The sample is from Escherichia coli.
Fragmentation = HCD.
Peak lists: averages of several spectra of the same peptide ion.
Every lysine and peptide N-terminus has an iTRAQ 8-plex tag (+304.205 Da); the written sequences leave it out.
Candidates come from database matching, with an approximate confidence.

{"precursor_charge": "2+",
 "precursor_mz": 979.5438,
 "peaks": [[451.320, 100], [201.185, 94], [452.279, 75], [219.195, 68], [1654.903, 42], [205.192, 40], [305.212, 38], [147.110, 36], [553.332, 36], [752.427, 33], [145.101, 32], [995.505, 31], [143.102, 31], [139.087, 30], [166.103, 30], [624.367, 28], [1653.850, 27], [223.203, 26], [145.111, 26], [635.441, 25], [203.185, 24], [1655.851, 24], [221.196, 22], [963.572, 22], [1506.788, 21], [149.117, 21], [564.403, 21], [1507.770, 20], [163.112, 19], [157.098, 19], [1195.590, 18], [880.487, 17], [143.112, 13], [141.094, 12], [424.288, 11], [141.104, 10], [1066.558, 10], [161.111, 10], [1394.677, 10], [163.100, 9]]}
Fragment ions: 305.212 = cleaved tag; 424.288 = a1; 451.320 = y1; 452.279 = b1; 553.332 = b2; 564.403 = y2; 624.367 = b3; 635.441 = y3; 752.427 = b4; 880.487 = b6; 963.572 = y6; 995.505 = b7; 1066.558 = b8; 1195.590 = b9; 1394.677 = b11; 1506.788 = y12; 1507.770 = b12
Possible sequences:
1. FTAQGADAEQALK: very high, 99%
Modifications: only the fixed ones | Formula: C72[13C]14H140N22[15N]2O27 | Monoisotopic mass: 1957.0730 Da | Matched intensity: 44% | Protein match: Multiphosphoryl transfer protein (fruB, P69811) | Residues: 350-362